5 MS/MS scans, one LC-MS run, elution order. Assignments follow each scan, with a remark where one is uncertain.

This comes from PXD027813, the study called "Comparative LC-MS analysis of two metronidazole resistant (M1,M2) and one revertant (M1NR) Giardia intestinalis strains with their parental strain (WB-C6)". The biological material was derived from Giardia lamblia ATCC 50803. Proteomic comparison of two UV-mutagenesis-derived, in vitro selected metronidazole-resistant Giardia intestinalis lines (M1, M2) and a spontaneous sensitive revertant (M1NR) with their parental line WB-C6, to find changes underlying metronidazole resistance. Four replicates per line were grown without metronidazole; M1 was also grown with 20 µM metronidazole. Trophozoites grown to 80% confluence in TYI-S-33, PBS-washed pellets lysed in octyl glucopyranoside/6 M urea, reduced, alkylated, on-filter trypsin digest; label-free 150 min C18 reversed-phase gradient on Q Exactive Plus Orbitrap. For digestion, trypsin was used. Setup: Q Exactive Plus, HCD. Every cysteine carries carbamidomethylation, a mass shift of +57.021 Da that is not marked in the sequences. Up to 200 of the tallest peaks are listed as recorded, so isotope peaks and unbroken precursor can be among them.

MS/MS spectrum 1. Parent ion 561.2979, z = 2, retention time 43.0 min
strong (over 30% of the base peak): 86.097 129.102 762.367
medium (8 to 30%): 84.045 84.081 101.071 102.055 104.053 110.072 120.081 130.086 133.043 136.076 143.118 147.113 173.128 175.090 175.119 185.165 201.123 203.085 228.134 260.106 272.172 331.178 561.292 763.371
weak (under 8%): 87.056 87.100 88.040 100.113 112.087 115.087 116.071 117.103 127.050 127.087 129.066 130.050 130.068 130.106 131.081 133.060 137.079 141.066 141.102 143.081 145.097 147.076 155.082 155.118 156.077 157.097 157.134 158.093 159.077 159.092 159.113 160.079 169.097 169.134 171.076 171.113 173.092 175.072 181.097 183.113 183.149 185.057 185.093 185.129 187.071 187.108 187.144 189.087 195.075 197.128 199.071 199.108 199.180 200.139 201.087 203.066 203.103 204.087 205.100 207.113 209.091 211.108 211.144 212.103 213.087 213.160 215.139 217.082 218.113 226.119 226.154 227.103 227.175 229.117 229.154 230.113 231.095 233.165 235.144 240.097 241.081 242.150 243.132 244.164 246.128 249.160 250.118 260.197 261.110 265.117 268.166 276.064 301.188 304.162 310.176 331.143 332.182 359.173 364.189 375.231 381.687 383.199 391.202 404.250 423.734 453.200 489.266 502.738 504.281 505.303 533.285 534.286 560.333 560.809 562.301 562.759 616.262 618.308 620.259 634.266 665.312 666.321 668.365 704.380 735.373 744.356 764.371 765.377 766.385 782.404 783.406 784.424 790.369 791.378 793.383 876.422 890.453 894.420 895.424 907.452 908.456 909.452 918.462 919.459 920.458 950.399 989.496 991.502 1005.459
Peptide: EPINYTGSIK
Reliability: 0.85
Could also be: other, 0.15
PTMs: none | Intensity explained: 31%
Peak annotations:
84.05,imm(E-H2O)
84.08,imm(K-NH3)
86.10,imm(L/I)
87.06,imm(N)
87.10,imm(L/I)+i
102.06,a(1)
129.10,y(1)-H2O
130.09,y(1)-NH3
136.08,imm(Y)
137.08,imm(Y)+i
147.11,y(1)
199.11,a(2)
209.09,b(2)-H2O
227.10,b(2)
260.20,y(2)
404.25,y(4)
505.30,y(5)
561.29,parent^2
668.37,y(6)
765.38,y(7)-NH3
766.39,y(7)-NH3+i
782.40,y(7)
783.41,y(7)+i

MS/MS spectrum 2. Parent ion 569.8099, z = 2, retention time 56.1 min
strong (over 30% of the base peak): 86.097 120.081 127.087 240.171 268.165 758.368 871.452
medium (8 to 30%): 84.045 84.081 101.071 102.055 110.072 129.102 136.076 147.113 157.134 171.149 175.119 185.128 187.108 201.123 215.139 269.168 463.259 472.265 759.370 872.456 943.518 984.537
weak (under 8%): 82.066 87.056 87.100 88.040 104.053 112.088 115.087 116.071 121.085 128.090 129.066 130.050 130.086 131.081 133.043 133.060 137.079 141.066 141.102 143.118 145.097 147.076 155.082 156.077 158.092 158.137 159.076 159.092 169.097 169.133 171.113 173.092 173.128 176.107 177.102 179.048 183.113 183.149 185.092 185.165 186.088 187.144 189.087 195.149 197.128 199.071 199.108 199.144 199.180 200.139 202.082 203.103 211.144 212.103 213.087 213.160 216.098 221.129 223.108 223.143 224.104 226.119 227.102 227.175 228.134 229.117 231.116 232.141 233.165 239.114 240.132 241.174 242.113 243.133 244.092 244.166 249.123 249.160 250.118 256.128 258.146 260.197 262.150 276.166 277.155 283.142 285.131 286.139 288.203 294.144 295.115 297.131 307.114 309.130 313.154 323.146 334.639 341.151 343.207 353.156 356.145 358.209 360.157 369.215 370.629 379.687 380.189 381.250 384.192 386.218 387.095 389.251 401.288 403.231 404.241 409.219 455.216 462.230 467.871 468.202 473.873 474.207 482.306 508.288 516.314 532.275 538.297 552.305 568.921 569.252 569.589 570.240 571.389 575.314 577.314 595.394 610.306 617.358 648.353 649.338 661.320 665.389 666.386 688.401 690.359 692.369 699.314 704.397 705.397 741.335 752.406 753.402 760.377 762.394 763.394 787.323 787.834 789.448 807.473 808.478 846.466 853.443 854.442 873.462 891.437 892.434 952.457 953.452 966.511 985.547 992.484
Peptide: none found

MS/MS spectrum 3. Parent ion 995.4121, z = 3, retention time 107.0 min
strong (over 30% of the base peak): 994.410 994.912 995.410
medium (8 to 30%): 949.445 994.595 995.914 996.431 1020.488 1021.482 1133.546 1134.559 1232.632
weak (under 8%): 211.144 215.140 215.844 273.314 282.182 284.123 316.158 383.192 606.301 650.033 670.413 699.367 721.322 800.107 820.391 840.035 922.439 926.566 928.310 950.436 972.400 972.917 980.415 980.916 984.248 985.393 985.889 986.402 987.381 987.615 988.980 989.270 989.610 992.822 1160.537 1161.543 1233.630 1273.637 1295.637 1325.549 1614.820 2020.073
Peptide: unidentified

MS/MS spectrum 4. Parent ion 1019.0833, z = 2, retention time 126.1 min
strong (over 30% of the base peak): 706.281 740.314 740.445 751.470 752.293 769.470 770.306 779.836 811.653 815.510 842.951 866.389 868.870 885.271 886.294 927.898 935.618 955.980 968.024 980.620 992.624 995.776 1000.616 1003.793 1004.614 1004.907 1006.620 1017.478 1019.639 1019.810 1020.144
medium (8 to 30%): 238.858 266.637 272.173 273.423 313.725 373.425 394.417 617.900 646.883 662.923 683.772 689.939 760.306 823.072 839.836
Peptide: unassigned

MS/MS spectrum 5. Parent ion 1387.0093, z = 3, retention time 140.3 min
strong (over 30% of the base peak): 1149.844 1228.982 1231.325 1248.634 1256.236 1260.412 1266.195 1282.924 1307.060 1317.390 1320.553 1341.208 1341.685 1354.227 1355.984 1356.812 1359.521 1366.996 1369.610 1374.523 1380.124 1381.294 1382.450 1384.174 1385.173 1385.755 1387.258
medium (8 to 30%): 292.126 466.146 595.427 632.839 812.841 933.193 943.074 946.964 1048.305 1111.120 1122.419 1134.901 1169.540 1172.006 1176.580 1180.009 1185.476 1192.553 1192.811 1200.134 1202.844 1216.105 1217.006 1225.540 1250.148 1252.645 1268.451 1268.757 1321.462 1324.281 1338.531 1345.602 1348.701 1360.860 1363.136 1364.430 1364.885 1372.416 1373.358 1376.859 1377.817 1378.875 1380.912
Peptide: no confident match